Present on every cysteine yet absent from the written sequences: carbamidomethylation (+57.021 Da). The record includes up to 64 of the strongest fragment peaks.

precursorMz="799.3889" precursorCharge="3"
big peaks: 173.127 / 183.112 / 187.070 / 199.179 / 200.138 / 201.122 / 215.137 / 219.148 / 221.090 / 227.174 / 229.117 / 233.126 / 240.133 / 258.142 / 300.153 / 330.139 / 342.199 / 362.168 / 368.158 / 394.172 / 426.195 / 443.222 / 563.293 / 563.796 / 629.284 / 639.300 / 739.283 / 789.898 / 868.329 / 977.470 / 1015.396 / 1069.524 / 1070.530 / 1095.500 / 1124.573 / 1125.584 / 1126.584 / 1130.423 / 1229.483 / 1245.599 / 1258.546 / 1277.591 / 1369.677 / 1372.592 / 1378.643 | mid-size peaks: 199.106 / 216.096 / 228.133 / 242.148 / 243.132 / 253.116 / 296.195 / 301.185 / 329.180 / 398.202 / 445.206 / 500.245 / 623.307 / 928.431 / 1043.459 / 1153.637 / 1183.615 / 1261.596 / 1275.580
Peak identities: {"y4+": 500.25, "y5+ +E": 629.28, "y8+ +EAV": 928.43, "y9+ +D": 1043.46, "y12+ +GSA": 1258.55, "y13+ +N": 1372.59, "b2+ +LL": 227.17, "y2-H2O+": 258.14, "a2+": 199.18}
Potential peptides:
1. LLQQEVEAINGSADEAVEHSEK (prob. 0.90)
Molecular formula: C100H162N28O40
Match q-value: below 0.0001
Taxon: Sparus aurata

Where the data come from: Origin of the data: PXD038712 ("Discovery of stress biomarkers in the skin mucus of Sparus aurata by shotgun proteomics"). The sample analysed here came from Sparus aurata. Sample conditions: material: skin mucus; treatment: repeated net-handling. Digested with trypsin. The instrument in this experiment was Q Exactive.